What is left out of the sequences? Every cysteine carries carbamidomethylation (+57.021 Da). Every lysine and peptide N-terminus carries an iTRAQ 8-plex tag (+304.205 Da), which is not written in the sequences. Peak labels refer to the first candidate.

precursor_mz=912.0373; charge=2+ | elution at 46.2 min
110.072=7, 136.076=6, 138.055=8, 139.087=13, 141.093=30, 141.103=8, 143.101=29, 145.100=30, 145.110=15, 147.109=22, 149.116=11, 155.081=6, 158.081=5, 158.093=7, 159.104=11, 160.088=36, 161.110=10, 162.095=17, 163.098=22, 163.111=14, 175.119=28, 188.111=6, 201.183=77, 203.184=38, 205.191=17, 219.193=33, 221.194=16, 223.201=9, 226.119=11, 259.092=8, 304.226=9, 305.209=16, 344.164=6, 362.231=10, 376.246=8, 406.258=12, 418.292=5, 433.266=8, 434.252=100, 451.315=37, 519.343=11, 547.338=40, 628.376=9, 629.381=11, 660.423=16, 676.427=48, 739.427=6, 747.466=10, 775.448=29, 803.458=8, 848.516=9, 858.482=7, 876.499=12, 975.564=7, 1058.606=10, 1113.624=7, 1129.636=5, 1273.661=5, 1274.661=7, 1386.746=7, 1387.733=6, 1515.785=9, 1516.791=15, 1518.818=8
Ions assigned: {"y1": 451.32, "y3": 676.43, "y4": 747.47, "y5": 848.52, "b1": 434.25, "b2": 547.34, "b3": 660.42, "b4": 775.45, "b5": 876.50, "b6": 975.56, "b5-H2O": 858.48, "b7-H2O": 1058.61, "b8-H2O": 1129.64, "a1": 406.26, "a2": 519.34}
Top candidate: ELLDTVTAPQK
Match probability: 99%
Modified residues: only the fixed ones | Chemical formula: C67[13C]14H139N19[15N]2O25 | Theoretical neutral mass: 1822.0661 Da | Mass error: -3.3 ppm | Matched intensity: 33% | Backbone bonds with an ion: 9 of 10 | Source protein: Pigment epithelium-derived factor (SERPINF1, P36955) | Residues: 124-134 | Taxon: Homo sapiens | Observed mass: 1822.060 Da | Stretches of unproven order: P9-Q10

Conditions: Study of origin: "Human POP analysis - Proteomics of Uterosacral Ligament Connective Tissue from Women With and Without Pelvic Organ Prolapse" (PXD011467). The sample under study is from Homo sapiens. Experimental condition: material: uterosacral ligament connective tissue. The protease here was trypsin. Acquired on Q Exactive.